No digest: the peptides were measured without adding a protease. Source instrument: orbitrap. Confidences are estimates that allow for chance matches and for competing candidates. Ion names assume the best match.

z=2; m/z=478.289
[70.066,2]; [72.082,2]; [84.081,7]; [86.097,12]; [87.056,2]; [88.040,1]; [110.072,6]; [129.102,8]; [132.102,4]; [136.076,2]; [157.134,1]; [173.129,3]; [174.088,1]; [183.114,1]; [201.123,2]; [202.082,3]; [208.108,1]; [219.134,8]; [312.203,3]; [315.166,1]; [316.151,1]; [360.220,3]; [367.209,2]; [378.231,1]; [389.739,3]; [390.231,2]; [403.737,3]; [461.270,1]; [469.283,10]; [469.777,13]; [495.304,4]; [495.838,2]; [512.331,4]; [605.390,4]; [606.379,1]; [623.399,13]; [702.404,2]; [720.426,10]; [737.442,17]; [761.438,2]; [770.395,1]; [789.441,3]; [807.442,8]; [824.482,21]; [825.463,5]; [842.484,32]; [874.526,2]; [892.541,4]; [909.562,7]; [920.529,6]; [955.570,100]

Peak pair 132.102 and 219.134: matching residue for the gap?
gap=87.032; residue=serine (S); residue mass=87.032

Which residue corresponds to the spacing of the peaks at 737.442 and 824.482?
Subtraction gives 87.040, which matches the residue mass of serine (S) (87.032).

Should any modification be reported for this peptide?
Yes, the peptide carries cyclisation to pyroglutamate on the N-terminus.

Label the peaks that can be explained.
immonium V: 72.082
immonium K-NH3: 84.081
immonium L/I: 86.097
immonium N: 87.056
y1: 132.102
NS-CO internal: 174.088
a2: 183.114
y2-H2O: 201.123
NS internal: 202.082
y2: 219.134
b5^2: 312.203
y3-H2O: 315.166
y3-NH3: 316.151
b6-H2O^2: 360.220
b3: 367.209
b7-H2O^2: 403.737
y4: 461.270
p-H2O^2: 469.283
p-NH3^2: 469.777
b4: 495.304
b5-H2O: 605.390
b5: 623.399
b6: 737.442
b7-NH3: 807.442
b7: 824.482
p: 955.570

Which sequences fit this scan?
[Gln->pyro-Glu]-QVRKKNSL (high, 99%)

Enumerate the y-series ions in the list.
y1, y2 and y4.

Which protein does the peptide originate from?
Suppressor of SWI4 1 homolog (PPAN, Q9NQ55), residues 63 to 70.

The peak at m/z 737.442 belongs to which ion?
At m/z 737.442: b6, corresponding to the first 6 residues (QVRKKN), charge 1+.